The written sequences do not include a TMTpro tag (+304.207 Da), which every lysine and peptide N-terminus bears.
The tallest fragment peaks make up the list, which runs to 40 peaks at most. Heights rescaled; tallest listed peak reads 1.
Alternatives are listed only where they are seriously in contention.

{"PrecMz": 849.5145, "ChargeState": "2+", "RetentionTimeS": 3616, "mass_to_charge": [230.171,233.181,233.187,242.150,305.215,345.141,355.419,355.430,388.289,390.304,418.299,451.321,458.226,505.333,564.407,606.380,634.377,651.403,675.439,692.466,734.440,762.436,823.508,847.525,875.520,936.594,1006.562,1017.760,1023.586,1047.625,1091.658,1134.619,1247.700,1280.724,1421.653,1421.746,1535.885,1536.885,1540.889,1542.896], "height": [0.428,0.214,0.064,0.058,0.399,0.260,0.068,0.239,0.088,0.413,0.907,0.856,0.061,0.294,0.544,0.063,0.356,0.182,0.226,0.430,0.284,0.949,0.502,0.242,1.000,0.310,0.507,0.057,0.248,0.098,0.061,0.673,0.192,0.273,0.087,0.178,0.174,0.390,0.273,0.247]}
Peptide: ISEQLMQLK (0.99)
Formula: C63[13C]14H134N14[15N]4O21S
Theoretical neutral mass: 1697.0043 Da
Intensity explained: 77%
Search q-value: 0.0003
Taxon: Mus musculus
Measured neutral mass: 1697.014 Da
Residues the ladder does not order: none
Interpreted peaks: int. QL 242.150, intact tag 305.215, int. SEQ 345.141, a(1) 390.304, b(1) 418.299, y(1) 451.321, int. SEQL 458.226, b(2) 505.333, y(2) 564.407, a(3) 606.380, b(3) 634.377, y(3)-NH3 675.439, y(3) 692.466, a(4) 734.440, b(4) 762.436, y(4) 823.508, a(5) 847.525, b(5) 875.520, y(5) 936.594, b(6) 1006.562, y(6)-NH3 1047.625, b(7) 1134.619, b(8) 1247.700, y(8) 1280.724

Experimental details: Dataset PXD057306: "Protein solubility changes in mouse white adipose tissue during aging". Sample origin: Mus musculus. Tissue fractions run on short SDS gels, in-gel trypsin digestion, 18-plex TMT labeling, pooling, basic pH reverse phase fractionation; nano C18 90 min gradient, Q Exactive HF data-dependent HCD MS/MS. Recorded for this sample: run type: fraction series; material: white adipose tissue; fraction: basic pH reverse phase fraction 40. Peptides were generated by digestion with trypsin. Mass spectrometer Q Exactive HF, fragmentation HCD.